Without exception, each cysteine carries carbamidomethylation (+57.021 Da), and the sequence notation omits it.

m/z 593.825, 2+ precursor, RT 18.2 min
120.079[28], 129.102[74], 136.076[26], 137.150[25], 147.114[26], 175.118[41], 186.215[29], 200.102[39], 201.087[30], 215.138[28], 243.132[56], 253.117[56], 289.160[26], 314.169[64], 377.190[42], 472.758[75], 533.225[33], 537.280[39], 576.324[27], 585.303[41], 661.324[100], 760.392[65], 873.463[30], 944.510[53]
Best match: LEALVKDENR
Reliability: almost certain, 99%
Modifications: none; Chemical formula: C50H87N15O18; Calculated monoisotopic mass: 1185.6354 Da; Share of listed intensity explained: 62%; Bond coverage: 8 of 9; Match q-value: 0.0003; Protein: SXP/RAL-2 family protein Ani s 5-like cation-binding domain-containing protein (srlf-7, Q18577); Residues the ladder does not order: D7-E8
Explained peaks:
- 175.118: y1+
- 289.160: y2+
- 533.225: y4+
- 661.324: y5+
- 760.392: y6+
- 944.510: y8+
- 472.758: y8++
- 537.280: y9++
- 243.132: b2+
- 314.169: b3+
- 215.138: a2+
- 585.303: prec-NH3++
- 201.087: int EA

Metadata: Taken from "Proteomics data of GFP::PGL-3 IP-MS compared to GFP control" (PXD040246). Sample organism: Caenorhabditis elegans. The sample: material: embryos; treatment: heat stress (26 °C); extract: GFP-Trap immunoprecipitation. The enzyme used for digestion was trypsin. Acquisition details: instrument Orbitrap Exploris 480, fragmentation HCD.